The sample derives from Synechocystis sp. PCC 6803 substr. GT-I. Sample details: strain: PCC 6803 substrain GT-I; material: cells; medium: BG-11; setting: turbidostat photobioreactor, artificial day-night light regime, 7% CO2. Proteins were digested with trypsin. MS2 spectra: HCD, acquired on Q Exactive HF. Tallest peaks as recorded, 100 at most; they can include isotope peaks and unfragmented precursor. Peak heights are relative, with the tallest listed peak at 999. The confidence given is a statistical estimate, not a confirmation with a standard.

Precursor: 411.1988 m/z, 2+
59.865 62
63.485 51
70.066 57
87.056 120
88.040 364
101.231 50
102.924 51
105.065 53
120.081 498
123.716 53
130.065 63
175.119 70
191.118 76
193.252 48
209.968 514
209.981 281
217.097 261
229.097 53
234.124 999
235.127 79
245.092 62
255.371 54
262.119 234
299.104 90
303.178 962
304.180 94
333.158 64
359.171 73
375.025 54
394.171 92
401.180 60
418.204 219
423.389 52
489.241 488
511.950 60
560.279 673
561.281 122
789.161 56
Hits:
  NFAADQR, probability 98%
Modifications: none
Calculated mass: 820.3828 Da
Mass error: +0.3 ppm
Source protein: C-phycocyanin alpha subunit (cpcA, Q54715)
Precursor neutral mass: 820.383 Da
Peak identities: y1 = 175.119 | y2 = 303.178 | y3 = 418.204 | y4 = 489.241 | y5 = 560.279 | b2 = 262.119 | b3 = 333.158 | y3-NH3 = 401.180 | b2-NH3 = 245.092 | a1 = 87.056 | a2 = 234.124 | D immonium = 88.040 | F immonium = 120.081 | a2 iso1 = 235.127 | y2 iso1 = 304.180 | y5 iso1 = 561.281